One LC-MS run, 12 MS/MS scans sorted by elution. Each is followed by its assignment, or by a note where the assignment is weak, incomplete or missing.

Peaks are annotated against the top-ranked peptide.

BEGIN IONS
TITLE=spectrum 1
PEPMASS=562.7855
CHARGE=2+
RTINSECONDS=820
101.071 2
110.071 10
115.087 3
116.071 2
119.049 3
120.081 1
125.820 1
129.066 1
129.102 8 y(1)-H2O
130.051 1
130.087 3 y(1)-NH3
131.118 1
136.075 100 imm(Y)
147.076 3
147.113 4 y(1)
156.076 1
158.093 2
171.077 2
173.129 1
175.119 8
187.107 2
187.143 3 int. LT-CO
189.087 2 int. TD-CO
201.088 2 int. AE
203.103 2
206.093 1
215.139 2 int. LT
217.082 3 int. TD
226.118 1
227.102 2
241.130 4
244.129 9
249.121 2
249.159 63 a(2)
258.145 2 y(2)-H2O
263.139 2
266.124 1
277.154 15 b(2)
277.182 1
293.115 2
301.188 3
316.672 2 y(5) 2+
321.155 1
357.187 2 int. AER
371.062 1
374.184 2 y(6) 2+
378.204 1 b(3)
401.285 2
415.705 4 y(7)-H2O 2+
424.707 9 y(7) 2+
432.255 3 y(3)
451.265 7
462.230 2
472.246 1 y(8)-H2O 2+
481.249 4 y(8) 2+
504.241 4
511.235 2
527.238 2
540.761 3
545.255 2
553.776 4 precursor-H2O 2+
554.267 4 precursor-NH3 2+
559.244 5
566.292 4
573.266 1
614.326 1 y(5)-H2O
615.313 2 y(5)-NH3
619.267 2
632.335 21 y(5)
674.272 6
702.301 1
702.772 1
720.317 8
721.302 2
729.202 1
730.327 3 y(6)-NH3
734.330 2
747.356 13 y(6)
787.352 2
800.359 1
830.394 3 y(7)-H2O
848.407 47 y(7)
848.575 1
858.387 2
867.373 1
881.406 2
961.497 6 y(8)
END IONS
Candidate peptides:
1) YLTDAEREK - fair

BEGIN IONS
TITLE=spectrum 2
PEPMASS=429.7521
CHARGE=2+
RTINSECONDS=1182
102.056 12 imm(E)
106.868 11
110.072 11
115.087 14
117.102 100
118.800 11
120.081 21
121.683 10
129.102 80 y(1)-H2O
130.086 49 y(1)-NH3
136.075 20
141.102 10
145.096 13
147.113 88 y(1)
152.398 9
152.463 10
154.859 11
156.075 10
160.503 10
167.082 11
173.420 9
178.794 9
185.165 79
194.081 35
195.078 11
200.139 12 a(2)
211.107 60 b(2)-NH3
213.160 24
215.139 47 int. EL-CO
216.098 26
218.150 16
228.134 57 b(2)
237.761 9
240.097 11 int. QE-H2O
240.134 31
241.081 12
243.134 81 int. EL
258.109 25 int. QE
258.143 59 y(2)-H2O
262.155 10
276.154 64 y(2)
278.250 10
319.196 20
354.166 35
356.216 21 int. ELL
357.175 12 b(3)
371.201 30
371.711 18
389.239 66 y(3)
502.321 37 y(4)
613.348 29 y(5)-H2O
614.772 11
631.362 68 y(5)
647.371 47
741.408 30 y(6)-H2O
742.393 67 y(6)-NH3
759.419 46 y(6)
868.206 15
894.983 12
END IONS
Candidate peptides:
1) VQELLEK - tentative
2) VQELIEK - tentative
These differ only by I and L, which have the same mass.

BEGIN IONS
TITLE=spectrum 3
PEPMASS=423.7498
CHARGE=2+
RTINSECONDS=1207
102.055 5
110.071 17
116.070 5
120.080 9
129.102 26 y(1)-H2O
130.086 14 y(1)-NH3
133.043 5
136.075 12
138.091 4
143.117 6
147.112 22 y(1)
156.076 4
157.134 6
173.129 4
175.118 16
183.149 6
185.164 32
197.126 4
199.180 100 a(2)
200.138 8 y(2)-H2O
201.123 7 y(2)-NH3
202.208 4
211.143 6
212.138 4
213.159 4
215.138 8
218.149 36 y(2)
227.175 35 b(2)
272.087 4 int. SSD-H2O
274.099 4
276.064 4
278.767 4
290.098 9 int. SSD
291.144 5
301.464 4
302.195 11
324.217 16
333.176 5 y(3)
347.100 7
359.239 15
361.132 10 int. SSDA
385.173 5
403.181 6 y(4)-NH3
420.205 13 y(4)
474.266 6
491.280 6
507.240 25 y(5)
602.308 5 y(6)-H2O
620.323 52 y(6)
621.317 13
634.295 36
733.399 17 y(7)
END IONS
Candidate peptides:
1) ILLSSDAK - firm
Modifications: none
Molecular formula: C37H67N9O13
Cleavages seen: 7 of 7
Order taken from the database: none

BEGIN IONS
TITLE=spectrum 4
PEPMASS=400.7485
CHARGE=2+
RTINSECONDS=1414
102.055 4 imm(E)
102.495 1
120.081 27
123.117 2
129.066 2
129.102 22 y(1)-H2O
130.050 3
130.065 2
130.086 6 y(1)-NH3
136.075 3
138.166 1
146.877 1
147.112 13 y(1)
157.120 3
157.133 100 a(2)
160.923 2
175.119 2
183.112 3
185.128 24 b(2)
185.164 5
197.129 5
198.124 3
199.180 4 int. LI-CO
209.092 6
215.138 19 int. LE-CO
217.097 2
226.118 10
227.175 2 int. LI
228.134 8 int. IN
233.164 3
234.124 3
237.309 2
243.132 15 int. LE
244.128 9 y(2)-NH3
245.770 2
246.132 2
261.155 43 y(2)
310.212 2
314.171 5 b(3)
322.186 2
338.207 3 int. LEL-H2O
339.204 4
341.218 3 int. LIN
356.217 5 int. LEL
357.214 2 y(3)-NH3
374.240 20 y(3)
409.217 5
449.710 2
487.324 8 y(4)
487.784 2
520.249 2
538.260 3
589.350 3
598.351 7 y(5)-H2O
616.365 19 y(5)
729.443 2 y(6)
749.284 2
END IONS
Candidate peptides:
1) ALELINK - good
Modifications: none
Molecular formula: C36H65N9O11
Cleavages seen: 6 of 6
Order taken from the database: none

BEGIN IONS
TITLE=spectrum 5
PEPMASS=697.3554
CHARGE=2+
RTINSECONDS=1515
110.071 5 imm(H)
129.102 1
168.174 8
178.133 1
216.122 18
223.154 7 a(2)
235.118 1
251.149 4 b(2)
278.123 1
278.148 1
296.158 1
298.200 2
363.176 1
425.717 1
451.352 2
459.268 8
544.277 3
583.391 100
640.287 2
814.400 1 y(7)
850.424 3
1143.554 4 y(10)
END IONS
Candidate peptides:
1) HITIDNPELEGR - tentative

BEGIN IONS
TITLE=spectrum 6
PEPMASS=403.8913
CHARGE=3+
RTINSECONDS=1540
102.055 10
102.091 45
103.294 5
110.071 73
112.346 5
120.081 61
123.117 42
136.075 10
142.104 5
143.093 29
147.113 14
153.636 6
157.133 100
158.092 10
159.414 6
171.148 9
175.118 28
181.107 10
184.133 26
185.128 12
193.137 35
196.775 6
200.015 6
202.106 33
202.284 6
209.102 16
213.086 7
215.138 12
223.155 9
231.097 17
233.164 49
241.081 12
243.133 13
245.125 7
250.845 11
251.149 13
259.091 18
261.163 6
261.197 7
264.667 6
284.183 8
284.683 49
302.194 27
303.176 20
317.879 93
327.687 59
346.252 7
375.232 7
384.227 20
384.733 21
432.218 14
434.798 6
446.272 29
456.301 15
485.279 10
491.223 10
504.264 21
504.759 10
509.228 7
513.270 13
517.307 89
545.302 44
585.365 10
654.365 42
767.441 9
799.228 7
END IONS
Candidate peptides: unknown

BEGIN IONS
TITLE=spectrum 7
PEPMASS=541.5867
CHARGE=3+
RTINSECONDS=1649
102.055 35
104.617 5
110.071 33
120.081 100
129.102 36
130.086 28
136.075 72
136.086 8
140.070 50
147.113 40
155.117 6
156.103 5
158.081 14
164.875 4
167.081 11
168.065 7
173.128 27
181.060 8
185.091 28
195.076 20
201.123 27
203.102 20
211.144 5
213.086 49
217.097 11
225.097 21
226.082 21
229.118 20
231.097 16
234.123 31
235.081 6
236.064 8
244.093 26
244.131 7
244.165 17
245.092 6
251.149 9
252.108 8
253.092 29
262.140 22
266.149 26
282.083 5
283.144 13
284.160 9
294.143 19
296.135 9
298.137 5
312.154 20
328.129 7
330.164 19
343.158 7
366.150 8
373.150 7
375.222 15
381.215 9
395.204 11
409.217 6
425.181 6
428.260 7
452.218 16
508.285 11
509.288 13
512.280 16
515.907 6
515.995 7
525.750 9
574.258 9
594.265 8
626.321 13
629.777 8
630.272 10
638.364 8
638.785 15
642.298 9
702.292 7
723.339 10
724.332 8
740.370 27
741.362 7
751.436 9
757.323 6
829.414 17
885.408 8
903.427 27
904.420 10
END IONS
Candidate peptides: unassigned

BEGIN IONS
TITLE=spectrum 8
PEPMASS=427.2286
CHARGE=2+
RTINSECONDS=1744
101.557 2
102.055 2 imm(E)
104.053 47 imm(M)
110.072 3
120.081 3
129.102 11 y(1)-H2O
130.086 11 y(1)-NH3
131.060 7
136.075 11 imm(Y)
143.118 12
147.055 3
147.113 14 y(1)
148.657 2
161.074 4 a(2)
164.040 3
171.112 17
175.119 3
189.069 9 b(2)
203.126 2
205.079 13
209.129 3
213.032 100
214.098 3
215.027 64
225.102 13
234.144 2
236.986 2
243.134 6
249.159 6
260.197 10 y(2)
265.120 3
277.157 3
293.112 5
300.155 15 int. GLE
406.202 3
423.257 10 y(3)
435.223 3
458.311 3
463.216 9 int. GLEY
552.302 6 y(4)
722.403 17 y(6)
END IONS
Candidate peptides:
1) MGLEYIK - good
Modifications: none
Molecular formula: C39H64N8O11S
Cleavages seen: 6 of 6
Order taken from the database: none

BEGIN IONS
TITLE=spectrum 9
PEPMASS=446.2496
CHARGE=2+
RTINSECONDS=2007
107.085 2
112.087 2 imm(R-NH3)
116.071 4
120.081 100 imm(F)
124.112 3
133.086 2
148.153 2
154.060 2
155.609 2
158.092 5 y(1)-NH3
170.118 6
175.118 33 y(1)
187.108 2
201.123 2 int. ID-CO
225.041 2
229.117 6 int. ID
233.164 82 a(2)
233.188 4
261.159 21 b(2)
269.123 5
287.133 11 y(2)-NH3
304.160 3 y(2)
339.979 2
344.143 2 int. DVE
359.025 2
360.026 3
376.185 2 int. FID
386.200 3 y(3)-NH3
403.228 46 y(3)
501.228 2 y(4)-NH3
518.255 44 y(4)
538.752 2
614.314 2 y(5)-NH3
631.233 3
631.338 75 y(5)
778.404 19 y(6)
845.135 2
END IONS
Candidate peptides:
1) LFIDVER - good
Modifications: none
Molecular formula: C41H66N10O12
Cleavages seen: 6 of 6
Order taken from the database: none

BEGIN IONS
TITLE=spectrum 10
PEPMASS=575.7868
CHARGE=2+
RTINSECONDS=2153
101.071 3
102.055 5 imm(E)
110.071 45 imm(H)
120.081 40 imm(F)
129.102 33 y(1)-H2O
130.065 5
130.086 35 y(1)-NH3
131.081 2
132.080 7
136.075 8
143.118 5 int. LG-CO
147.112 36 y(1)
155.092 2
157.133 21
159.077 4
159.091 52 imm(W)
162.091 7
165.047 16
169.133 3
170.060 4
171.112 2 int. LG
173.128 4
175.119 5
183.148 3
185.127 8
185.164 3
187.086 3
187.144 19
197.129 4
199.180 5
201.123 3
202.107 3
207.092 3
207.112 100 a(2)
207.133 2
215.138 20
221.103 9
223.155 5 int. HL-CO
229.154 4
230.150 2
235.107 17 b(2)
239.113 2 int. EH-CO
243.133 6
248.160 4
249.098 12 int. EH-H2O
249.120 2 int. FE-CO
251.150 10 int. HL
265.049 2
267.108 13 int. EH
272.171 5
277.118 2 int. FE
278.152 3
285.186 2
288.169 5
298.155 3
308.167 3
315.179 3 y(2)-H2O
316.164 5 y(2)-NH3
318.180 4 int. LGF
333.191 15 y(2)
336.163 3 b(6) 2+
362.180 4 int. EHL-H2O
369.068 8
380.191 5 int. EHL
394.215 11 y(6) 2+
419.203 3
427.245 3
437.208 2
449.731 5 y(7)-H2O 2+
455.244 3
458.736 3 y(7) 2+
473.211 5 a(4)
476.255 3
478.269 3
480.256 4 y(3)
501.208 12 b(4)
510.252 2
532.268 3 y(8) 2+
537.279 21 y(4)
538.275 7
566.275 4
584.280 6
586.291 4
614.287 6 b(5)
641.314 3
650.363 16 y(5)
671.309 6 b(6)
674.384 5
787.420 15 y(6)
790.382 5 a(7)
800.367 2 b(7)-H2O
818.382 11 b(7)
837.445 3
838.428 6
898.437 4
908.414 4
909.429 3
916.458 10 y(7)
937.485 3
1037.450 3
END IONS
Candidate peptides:
1) SFEHLGFWK - firm
Modifications: none
Molecular formula: C57H75N13O13
Cleavages seen: 8 of 8
Order taken from the database: none

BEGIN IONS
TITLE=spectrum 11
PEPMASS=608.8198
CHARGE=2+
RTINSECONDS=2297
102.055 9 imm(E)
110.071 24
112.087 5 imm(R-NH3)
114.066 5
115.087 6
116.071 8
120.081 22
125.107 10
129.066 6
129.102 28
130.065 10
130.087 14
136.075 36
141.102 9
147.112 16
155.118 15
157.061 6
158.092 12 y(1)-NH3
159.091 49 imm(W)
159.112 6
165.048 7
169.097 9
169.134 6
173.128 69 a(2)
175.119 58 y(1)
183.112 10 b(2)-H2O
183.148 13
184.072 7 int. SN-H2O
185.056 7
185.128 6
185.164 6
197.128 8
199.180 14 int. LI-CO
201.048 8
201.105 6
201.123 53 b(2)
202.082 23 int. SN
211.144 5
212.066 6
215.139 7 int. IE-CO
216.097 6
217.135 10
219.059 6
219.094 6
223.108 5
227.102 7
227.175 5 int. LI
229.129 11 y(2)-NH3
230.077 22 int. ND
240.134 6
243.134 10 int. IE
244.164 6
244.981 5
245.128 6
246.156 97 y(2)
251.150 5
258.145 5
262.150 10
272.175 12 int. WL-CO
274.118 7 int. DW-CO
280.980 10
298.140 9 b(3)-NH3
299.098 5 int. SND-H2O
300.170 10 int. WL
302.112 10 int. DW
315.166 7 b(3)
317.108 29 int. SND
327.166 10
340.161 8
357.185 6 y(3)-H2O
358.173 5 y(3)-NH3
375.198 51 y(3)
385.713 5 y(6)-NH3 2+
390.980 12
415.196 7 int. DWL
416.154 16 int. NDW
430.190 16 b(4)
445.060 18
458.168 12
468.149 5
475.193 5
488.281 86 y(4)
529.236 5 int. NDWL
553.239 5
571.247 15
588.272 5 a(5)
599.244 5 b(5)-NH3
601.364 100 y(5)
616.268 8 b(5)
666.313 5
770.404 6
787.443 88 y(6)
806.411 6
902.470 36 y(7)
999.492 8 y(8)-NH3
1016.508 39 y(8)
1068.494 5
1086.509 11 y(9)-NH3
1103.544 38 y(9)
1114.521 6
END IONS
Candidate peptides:
1) LSNDWLIEAR - firm
Modifications: none
Molecular formula: C54H85N15O17
Cleavages seen: 9 of 9
Order taken from the database: none

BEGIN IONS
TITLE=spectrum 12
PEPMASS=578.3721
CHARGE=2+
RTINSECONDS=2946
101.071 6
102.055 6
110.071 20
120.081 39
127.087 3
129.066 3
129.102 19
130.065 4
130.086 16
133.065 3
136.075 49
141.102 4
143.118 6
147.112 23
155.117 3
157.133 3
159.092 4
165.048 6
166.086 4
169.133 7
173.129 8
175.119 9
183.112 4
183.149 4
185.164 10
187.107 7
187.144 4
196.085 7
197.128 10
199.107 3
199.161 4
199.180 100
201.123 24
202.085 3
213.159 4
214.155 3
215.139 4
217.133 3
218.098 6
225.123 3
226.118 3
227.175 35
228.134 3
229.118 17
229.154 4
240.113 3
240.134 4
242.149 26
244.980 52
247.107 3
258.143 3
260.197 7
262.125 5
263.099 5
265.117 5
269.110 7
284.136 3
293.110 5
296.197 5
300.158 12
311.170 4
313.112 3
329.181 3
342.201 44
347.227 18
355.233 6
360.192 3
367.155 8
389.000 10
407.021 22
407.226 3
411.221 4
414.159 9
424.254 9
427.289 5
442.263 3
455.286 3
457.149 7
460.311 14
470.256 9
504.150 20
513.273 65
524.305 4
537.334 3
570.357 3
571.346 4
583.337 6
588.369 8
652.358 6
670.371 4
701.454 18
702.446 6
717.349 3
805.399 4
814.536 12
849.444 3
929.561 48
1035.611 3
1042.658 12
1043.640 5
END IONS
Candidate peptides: unassigned

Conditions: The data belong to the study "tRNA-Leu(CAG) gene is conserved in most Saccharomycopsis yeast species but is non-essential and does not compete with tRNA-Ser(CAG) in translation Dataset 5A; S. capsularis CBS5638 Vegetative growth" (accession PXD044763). The sample comes from Saccharomycopsis capsularis. The sample: strain: CBS5638; material: cells; time: 3 days (vegetative growth); medium: YPD agar. For digestion, trypsin was used. Recorded with HCD fragmentation (instrument: Q Exactive).